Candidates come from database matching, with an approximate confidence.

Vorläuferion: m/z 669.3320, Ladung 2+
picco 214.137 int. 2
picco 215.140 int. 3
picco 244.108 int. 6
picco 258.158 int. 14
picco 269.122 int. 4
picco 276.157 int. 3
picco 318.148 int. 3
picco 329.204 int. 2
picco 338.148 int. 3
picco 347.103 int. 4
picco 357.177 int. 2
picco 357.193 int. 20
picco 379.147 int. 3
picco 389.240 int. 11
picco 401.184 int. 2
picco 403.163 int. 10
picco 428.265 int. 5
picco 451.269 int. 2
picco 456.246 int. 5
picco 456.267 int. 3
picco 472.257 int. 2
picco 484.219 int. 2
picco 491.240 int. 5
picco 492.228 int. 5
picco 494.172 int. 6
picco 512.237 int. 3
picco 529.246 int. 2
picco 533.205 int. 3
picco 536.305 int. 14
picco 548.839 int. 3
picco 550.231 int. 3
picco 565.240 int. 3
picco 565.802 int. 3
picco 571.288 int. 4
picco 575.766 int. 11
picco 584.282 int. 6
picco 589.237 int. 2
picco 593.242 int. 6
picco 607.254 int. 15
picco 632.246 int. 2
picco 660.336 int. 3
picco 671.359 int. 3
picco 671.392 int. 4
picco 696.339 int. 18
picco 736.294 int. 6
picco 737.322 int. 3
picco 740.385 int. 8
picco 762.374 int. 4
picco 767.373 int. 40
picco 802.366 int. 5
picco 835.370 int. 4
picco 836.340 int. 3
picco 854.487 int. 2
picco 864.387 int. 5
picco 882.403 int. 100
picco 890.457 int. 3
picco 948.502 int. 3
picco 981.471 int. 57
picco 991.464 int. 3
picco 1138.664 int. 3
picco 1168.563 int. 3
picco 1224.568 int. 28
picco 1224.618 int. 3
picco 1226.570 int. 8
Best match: IGWVDAC[Carbamidomethyl]FLEK
Match confidence: confident
Mods: carbamidomethylation on C7; Elemental formula: C62H92N14O17S; Theoretical neutral mass: 1336.6486 Da; Intensity explained: 70%; Bonds covered: 9 of 10; Measured neutral mass: 1336.649 Da
Ion assignments:
* 244.108 = internal GW
* 276.157 = y2
* 329.204 = a3
* 347.103 = internal DAC[Carbamidomethyl]
* 357.193 = b3
* 379.147 = internal AC[Carbamidomethyl]F
* 389.240 = y3
* 401.184 = internal WVD
* 428.265 = a4
* 456.267 = b4
* 491.240 = y8++
* 492.228 = internal AC[Carbamidomethyl]FL
* 494.172 = internal DAC[Carbamidomethyl]F
* 536.305 = y4
* 550.231 = internal C[Carbamidomethyl]FLE
* 571.288 = b5
* 575.766 = y9-NH3++
* 584.282 = y9++
* 660.336 = parent-H2O++
* 696.339 = y5
* 767.373 = y6
* 802.366 = b7
* 864.387 = y7-H2O
* 882.403 = y7
* 981.471 = y8
* 1224.568 = y10

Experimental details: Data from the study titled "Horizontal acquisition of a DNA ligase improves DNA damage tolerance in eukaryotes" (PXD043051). Sampled organism(s): Adineta vaga. Conditions of this sample: material: whole animal soluble protein extract. The peptides result from digestion with trypsin. Mass spectrometer used: timsTOF Pro.